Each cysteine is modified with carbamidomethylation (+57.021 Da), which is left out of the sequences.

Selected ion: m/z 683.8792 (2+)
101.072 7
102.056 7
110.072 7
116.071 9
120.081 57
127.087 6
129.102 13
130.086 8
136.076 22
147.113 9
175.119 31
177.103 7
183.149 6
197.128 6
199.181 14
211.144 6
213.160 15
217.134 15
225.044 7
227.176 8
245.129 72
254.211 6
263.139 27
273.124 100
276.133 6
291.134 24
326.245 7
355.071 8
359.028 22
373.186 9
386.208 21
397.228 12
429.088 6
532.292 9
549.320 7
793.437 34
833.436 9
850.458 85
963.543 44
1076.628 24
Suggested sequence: [Acetyl]-TFLLGPFQFVR - secure, 99%
Modified residues: acetylation on the N-terminus
Explained intensity: 77%
Protein's organism: Homo sapiens
Ion assignments: 175.119 is y1 +R | 549.320 is y4 +QFV | 793.437 is y6 +PF | 850.458 is y7 +G | 963.543 is y8 +L | 1076.628 is y9 +L | 291.134 is b2 +[Acetyl]-TF | 532.292 is y4-NH3 | 833.436 is y7-NH3 | 273.124 is b2-H2O | 386.208 is b3-H2O | 116.071 is a1 | 263.139 is a2 | 199.181 is internal LL-CO | 217.134 is internal PF-CO | 227.176 is internal LL | 245.129 is internal PF | 276.133 is internal FQ | 373.186 is internal PFQ | 101.072 is imm(Q) | 120.081 is imm(F)

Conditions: The sample material stems from Homo sapiens. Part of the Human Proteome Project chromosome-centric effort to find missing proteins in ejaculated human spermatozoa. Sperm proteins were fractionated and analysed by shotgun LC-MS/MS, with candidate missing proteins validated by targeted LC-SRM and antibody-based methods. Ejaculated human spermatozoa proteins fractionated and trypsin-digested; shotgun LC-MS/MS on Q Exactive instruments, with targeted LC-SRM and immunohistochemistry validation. Recorded for this sample: material: ejaculated spermatozoa. Proteolysis was carried out with trypsin. Fragmentation was carried out by HCD.